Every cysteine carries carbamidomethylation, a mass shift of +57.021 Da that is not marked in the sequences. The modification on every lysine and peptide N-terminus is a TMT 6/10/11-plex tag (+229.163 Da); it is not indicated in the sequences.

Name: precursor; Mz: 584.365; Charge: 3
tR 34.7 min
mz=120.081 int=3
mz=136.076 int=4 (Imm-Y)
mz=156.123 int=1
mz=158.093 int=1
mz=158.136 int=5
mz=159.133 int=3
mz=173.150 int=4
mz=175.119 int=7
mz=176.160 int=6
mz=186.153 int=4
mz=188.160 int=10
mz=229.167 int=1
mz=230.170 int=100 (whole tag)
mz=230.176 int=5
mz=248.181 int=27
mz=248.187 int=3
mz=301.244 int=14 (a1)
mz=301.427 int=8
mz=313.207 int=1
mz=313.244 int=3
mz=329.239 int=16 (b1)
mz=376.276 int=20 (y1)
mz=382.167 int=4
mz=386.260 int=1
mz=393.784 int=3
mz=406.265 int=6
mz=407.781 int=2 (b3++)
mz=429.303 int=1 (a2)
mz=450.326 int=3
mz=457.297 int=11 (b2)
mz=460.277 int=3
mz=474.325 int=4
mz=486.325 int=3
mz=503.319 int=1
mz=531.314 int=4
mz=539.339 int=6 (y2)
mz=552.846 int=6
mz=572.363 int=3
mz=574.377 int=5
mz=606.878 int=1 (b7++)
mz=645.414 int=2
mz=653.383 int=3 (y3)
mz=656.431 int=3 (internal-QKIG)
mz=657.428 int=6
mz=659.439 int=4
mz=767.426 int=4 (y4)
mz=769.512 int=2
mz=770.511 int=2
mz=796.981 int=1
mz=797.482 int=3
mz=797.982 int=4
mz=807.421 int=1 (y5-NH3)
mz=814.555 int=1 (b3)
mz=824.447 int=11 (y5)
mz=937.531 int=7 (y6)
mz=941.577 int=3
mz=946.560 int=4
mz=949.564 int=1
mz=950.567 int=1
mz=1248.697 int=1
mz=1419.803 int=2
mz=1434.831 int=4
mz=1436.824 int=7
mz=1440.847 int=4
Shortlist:
  VQKIGNNYK (firm, 99%)
Elemental formula: C71[13C]12H138N17[15N]3O20; Theoretical neutral mass: 1750.0710 Da; Bonds covered: 8 of 8; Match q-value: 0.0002; Order not shown by the fragments: none

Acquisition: Taxonomy: Mus musculus. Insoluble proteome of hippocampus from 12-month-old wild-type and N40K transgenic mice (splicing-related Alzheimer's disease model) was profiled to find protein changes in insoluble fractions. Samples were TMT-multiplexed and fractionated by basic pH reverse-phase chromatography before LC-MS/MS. Proteins were cut into peptides with trypsin. The peptide ions were fragmented by HCD; the mass spectrometer was Q Exactive HF.